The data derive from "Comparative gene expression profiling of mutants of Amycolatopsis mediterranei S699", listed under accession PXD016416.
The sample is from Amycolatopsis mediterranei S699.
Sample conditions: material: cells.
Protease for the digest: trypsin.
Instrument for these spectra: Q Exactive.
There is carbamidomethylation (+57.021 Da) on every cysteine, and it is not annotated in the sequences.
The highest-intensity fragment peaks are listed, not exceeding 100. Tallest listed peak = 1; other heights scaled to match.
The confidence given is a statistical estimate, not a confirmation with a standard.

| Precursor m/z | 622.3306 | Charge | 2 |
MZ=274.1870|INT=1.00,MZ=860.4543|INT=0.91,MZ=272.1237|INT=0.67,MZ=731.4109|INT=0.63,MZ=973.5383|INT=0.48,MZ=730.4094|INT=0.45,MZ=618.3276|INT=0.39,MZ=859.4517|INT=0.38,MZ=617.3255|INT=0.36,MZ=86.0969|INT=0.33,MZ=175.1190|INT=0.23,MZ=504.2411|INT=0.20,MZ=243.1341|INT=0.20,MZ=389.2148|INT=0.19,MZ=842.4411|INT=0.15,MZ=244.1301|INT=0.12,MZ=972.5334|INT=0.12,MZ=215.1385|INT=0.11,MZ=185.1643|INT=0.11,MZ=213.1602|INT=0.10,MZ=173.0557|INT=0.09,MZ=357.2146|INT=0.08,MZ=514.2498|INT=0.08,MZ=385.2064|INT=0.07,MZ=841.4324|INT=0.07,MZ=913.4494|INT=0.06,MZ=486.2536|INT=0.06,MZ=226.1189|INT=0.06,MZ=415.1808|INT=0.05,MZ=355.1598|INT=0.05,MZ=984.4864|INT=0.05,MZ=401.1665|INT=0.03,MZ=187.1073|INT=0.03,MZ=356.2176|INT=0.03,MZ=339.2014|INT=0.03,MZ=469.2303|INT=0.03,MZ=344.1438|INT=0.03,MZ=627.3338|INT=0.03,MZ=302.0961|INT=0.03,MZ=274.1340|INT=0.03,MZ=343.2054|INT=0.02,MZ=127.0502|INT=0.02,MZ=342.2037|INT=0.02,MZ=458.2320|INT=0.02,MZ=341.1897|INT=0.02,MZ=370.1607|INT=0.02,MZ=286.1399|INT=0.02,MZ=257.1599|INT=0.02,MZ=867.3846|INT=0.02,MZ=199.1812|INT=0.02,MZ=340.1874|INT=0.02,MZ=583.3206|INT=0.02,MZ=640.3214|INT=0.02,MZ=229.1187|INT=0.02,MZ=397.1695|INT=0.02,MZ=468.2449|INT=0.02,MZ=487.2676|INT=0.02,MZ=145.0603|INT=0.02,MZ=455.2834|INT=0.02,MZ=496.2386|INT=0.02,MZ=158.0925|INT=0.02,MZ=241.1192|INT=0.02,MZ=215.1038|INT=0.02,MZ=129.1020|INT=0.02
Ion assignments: 86.10 is L/I immonium; 145.06 is a2; 158.09 is y1-NH3; 173.06 is b2; 175.12 is y1; 185.16 is int VL-CO; 187.11 is int DV-CO; 213.16 is int VL; 215.10 is int DV; 215.14 is int LE-CO; 229.12 is int LD; 243.13 is int LE; 244.13 is a3; 257.16 is y2-NH3; 272.12 is b3; 274.19 is y2; 342.20 is int VLE; 344.14 is int LDD; 356.22 is int LEL; 357.21 is a4; 385.21 is b4; 389.21 is y3; 455.28 is int VLEL; 486.25 is a5; 496.24 is b5-H2O; 504.24 is y4; 514.25 is b5; 617.33 is y5; 627.33 is b6; 730.41 is y6; 859.45 is y7; 972.53 is y8
Proposed sequence: GDVLELLDDVR
Match probability: 99%
Lower-ranked matches: nothing close
Modified residues: none
Chemical formula: C53H90N14O20
Calculated monoisotopic mass: 1242.6456 Da
Intensity explained: 61%
Cleavages seen: 9 of 10
Protein match: Cell division initiation protein (RAM_09100, A0A9R0NTF3)
Location: 32-42
Neutral mass: 1242.647 Da
Order not shown by the fragments: G1-D2